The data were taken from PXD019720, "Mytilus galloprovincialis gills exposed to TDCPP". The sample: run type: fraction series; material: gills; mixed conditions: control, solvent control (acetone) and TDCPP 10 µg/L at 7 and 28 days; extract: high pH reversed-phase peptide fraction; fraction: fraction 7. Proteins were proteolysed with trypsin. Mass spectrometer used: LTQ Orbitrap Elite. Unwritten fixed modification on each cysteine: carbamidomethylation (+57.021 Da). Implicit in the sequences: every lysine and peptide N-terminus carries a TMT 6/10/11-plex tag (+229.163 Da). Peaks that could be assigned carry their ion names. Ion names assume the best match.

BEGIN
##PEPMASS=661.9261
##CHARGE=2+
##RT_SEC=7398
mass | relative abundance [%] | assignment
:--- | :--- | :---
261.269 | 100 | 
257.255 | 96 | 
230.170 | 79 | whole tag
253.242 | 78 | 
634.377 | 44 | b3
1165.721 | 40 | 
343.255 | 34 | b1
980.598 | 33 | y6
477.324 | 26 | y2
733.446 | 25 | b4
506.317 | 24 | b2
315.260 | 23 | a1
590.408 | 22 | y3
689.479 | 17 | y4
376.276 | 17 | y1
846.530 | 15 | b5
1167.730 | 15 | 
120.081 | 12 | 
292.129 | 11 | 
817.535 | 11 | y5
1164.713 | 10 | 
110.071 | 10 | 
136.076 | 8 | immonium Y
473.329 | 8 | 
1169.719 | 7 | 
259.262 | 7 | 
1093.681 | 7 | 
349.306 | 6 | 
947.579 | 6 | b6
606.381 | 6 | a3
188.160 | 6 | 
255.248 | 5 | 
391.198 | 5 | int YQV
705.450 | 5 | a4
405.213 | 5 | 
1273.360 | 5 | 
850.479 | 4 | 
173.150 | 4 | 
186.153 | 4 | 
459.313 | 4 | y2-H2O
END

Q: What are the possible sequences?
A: IYQVITK (secure, 99%)

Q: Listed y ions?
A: y1, y2, y3, y4, y5 and y6.

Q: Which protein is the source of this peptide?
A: Serine/threonine-protein kinase RIO1 (MGAL_10B021147, A0A8B6ETL5), residues 558 to 564.

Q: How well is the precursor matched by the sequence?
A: Calculated m/z 661.9260 implies an error of +0.1 ppm.

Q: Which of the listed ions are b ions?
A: b1, b2, b3, b4, b5 and b6.